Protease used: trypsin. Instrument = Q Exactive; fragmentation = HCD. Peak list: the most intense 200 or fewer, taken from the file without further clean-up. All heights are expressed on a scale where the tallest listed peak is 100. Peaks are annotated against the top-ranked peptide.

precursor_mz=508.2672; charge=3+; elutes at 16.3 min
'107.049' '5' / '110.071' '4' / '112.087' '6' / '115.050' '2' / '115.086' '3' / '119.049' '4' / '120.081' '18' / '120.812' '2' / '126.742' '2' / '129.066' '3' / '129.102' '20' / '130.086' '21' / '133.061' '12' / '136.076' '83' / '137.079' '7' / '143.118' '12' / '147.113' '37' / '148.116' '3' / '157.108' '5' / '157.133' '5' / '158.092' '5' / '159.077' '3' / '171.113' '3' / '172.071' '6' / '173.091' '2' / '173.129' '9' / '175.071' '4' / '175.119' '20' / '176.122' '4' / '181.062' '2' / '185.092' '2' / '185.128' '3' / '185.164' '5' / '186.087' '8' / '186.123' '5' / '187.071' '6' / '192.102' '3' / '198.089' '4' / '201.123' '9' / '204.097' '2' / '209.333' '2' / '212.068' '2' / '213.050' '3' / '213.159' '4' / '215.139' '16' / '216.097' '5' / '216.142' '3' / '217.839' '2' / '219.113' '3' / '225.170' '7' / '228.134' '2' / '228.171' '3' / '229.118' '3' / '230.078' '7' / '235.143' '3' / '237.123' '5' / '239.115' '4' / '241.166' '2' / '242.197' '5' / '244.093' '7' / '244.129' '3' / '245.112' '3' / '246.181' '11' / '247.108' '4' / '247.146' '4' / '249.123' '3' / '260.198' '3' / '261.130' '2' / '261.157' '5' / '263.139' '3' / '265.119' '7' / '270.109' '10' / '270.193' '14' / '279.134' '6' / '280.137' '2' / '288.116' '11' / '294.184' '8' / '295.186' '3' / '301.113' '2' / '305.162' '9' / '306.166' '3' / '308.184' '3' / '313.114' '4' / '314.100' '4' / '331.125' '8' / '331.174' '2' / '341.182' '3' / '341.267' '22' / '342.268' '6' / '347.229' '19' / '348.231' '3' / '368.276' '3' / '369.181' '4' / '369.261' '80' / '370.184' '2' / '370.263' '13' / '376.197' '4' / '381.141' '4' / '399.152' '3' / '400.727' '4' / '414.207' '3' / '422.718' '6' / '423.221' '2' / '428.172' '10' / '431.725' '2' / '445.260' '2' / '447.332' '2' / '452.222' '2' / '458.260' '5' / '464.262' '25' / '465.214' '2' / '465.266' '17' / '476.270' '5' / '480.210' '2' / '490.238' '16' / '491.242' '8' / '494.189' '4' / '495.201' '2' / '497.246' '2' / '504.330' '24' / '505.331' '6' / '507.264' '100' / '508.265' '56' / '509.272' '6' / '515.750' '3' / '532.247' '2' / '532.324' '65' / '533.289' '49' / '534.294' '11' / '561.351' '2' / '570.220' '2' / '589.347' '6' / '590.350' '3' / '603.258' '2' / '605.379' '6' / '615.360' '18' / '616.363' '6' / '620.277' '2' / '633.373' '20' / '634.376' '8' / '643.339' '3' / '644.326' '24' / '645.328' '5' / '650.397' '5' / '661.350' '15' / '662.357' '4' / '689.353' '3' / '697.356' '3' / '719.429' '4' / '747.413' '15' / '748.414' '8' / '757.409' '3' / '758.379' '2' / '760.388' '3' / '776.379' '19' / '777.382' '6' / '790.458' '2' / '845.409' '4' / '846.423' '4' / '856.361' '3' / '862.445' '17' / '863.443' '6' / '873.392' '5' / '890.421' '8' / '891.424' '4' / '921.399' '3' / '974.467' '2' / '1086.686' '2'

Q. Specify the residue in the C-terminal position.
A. Lysine, i.e. K.

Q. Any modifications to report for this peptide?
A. No, none.

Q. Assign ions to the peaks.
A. 112.087 imm. R-NH3; 129.102 y1-H2O; 130.086 y1-NH3; 136.076 imm. Y; 137.079 imm. Y 13C; 147.113 y1; 148.116 y1 13C; 158.092 int(QG-CO); 159.077 int(GE-CO); 173.129 int(TV-CO); 185.164 int(LV-CO); 186.087 int(QG); 187.071 int(GE); 198.089 int(TN-H2O); 201.123 int(TV); 213.159 int(LV); 216.097 int(TN); 228.171 y2-H2O; 230.078 int(ND); 235.143 int(VY-CO); 237.123 int(YT-CO); 242.197 a2; 244.093 int(DQ); 246.181 y2; 247.108 int(YT-H2O); 263.139 int(VY); 265.119 int(YT); 270.109 int(GET-H2O); 270.193 b2; 288.116 int(GET); 301.113 int(DQG); 308.184 b5-H2O++; 313.114 int(TND-H2O); 331.125 int(TND); 341.267 a3; 342.268 a3 13C; 347.229 y3; 348.231 y3 13C; 369.261 b3; 370.263 b3 13C; 422.718 b7-H2O++; 423.221 b7-H2O++ 13C; 431.725 b7++; 458.260 y4-H2O; 476.270 y4; 494.189 int(YTND); 504.330 a4; 505.331 a4 13C; 508.265 p+++; 515.750 b9-NH3++; 532.324 b4; 533.289 y5; 534.294 y5 13C; 605.379 a5; 615.360 b5-H2O; 616.363 b5-H2O 13C; 633.373 b5; 634.376 b5 13C; 643.339 y6-H2O; 644.326 y6-NH3; 645.328 y6-NH3 13C; 661.350 y6; 662.357 y6 13C; 747.413 b6; 748.414 b6 13C; 776.379 y7; 777.382 y7 13C; 845.409 b7-NH3; 862.445 b7; 863.443 b7 13C; 873.392 y8-NH3; 890.421 y8; 891.424 y8 13C

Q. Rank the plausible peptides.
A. RLVYTNDQGETVK (99%)

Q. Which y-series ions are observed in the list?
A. y1, y2, y3, y4, y5, y6, y7 and y8.

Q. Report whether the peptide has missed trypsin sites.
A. Missed cleavages: 1; C-terminal to R1.

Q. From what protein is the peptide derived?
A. Ferredoxin--NADP reductase, leaf isozyme 2, chloroplastic (LFNR2, Q8W493, Arabidopsis thaliana), residues 172 to 184 (shared; other genes: 2).

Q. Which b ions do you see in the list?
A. b2, b3, b4, b5, b6 and b7.